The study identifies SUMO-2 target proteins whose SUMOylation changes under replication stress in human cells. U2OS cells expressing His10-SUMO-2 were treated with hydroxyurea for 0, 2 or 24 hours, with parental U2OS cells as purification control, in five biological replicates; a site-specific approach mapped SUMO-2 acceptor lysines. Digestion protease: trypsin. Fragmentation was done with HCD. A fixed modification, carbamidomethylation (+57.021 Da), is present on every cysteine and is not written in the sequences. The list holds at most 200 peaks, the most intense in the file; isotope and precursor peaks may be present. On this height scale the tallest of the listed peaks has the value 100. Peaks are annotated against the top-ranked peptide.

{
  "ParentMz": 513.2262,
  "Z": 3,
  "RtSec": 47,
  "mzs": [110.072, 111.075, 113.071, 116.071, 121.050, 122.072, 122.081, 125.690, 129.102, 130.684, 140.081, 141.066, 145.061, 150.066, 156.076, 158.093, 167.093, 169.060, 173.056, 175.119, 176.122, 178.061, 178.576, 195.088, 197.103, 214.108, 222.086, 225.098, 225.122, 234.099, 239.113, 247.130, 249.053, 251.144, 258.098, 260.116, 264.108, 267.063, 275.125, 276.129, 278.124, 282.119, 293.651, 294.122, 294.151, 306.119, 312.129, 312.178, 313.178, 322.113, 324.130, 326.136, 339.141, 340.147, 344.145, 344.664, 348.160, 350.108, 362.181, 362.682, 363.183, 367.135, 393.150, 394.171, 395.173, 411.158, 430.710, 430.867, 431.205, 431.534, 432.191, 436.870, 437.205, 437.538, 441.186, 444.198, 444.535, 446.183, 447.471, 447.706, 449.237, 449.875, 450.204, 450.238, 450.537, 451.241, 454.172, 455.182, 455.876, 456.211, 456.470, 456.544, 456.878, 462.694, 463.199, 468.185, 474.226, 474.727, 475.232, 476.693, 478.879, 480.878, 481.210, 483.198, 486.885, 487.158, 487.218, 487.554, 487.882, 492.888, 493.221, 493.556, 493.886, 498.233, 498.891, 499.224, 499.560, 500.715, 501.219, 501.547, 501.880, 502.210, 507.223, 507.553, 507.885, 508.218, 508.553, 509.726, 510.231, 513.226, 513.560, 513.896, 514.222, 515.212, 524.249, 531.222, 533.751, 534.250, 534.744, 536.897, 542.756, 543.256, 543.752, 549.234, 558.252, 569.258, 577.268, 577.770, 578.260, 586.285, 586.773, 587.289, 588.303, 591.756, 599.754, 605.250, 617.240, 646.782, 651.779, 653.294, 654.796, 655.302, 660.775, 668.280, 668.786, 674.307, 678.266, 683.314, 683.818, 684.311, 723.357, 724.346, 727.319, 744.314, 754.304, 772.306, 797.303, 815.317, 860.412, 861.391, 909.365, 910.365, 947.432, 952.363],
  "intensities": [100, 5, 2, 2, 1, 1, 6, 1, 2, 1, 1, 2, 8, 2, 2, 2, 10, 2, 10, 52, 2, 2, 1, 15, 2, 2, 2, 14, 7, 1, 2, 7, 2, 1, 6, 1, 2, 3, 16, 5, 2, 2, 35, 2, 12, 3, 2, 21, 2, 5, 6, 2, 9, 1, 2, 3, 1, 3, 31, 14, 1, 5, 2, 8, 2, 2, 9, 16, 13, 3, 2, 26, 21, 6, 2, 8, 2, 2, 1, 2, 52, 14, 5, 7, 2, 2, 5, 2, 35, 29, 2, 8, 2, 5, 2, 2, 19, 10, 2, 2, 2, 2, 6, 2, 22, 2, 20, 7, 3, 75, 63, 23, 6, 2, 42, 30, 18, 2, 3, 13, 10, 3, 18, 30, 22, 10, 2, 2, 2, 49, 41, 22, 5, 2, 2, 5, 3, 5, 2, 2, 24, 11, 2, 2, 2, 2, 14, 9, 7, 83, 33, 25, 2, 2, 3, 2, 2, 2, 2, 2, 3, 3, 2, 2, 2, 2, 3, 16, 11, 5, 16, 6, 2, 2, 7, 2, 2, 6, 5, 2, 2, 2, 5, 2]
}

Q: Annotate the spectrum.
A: imm(H) 110.07, imm(H) M+1 111.08, a1 145.06, y1-17 158.09, int. GH-28 167.09, b1 173.06, y1 175.12, y1 M+1 176.12, int. GH 195.09, int. HS-28 197.10, int. HS 225.10, y3(2+) 225.12, int. HH-28 247.13, int. GHS-18 264.11, int. HH 275.13, int. HH M+1 276.13, int. GHS 282.12, y4(2+) 293.65, int. SHS-18 294.12, y4(2+) M+1 294.15, int. SHS 312.13, y2 312.18, y2 M+1 313.18, a3 339.14, a3 M+1 340.15, y5(2+) 362.18, y5(2+) M+1 362.68, y5(2+) M+2 363.18, b3 367.14, y6(2+) 430.71, y10(3+) 436.87, y10(3+) M+1 437.21, y10(3+) M+2 437.54, y3 449.24, y3 M+1 450.24, y3 M+2 451.24, b4 454.17, y11(3+) 455.88, y11(3+) M+1 456.21, y11(3+) M+2 456.54, y11(3+) M+3 456.88, y7(2+) 474.23, y7(2+) M+1 474.73, y7(2+) M+2 475.23, b8(2+) 476.69, parent-18(3+) 507.22, parent-17(3+) 507.55, parent-17(3+) M+1 507.89, parent-17(3+) M+2 508.22, parent-17(3+) M+3 508.55, parent(3+) 513.23, parent(3+) M+1 513.56, parent(3+) M+2 513.90, y8-18(2+) 533.75, y8(2+) 542.76, y8(2+) M+1 543.26, y9-18(2+) 577.27, y9-18(2+) M+1 577.77, y10(2+) 654.80, y10(2+) M+1 655.30, y11-18(2+) 674.31, y11(2+) 683.31, y11(2+) M+1 683.82, y5 723.36, b7-18 797.30, b7 815.32, y6 860.41

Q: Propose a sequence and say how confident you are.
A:
- [Carbamyl]-EGHSHSHHHHHR | secure